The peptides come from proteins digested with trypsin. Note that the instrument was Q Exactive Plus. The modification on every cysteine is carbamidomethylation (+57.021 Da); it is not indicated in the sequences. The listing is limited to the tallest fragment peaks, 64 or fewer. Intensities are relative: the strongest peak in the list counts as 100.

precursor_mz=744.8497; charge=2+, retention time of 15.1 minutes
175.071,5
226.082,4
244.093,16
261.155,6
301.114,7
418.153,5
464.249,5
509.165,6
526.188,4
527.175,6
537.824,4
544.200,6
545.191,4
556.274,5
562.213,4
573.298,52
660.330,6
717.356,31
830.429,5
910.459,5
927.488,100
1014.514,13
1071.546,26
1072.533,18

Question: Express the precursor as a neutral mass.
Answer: Mass (neutral) 1487.685 Da, computed as (m/z − 1.00728) × 2.

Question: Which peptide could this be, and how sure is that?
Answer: SSNEGSPLGSPTNNK
Confidence in the match: secure

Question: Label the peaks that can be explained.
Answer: b2 175.07; internal NE-H2O 226.08; internal NE 244.09; y2 261.16; internal NEG 301.11; b4 418.15; y9++ 464.25; b6-H2O 544.20; b6-NH3 545.19; y5-NH3 556.27; b6 562.21; y5 573.30; y6 660.33; y7 717.36; y8 830.43; y9-NH3 910.46; y9 927.49; y10 1014.51; y11 1071.55

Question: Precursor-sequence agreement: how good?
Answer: We calculate m/z 744.8499, so the error is -0.2 ppm.

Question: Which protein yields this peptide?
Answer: RNA helicase (NEZAVI_LOCUS8329, A0A9P0HB55), residues 79 to 93.

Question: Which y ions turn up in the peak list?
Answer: y2, y5, y6, y7, y8, y9, y10 and y11.